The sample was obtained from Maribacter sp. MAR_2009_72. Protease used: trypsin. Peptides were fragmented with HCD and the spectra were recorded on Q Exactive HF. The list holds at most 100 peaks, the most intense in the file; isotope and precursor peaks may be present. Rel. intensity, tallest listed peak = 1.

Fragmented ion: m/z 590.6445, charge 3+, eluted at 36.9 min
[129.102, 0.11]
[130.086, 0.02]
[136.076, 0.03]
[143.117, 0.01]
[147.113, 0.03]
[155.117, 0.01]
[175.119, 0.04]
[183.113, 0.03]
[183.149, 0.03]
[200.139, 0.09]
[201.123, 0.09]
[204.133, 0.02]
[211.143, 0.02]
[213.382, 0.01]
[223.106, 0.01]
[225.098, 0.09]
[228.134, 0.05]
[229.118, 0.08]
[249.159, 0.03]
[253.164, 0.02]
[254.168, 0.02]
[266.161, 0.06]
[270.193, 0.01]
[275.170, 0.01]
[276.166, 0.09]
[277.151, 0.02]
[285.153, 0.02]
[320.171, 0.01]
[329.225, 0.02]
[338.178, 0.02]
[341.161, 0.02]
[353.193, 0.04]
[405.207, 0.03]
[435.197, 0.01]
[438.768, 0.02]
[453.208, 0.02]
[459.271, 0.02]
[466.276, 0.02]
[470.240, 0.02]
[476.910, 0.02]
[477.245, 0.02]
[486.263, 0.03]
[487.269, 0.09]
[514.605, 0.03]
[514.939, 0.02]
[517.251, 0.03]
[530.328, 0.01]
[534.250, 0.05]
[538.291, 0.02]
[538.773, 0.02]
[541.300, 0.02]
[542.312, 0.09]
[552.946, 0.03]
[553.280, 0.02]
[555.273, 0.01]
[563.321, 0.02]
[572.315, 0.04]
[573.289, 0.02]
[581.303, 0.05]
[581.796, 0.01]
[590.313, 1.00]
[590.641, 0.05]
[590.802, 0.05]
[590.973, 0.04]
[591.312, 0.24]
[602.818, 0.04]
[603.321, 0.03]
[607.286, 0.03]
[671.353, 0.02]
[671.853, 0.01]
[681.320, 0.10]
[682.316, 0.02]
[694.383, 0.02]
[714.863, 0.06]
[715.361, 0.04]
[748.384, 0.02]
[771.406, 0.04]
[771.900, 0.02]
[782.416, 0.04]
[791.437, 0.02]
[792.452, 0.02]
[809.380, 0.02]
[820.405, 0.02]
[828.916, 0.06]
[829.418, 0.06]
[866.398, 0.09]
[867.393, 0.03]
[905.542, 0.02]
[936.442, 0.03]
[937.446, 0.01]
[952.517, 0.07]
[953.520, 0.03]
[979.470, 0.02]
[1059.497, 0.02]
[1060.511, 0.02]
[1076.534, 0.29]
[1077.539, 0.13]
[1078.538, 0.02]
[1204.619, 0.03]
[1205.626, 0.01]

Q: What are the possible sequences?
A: {"IDISHKPIGQFEETR": "very strong, 99%"}

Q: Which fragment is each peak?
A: 175.119 [y1], 276.166 [y2], 405.207 [y3], 534.250 [y4], 681.320 [y5], 341.161 [y5^2], 809.380 [y6], 866.398 [y7], 979.470 [y8], 1076.534 [y9], 538.773 [y9^2], 1204.619 [y10], 602.818 [y10^2], 671.353 [y11^2], 714.863 [y12^2], 476.910 [y12^3], 771.406 [y13^2], 514.605 [y13^3], 828.916 [y14^2], 552.946 [y14^3], 229.118 [b2], 694.383 [b6], 791.437 [b7], 1059.497 [y9-NH3], 820.405 [y14-NH3^2], 201.123 [a2], 590.641 [prec^3], 353.193 [SHK internal], 453.208 [DISH internal], 466.276 [ISHK internal], 477.245 [y12^3 iso1], 514.939 [y13^3 iso1], 553.280 [y14^3 iso1], 590.973 [prec^3 iso1], 603.321 [y10^2 iso1], 671.853 [y11^2 iso1], 715.361 [y12^2 iso1], 829.418 [y14^2 iso1], 1077.539 [y9 iso1], 1078.538 [y9 iso2], 1205.626 [y10 iso1]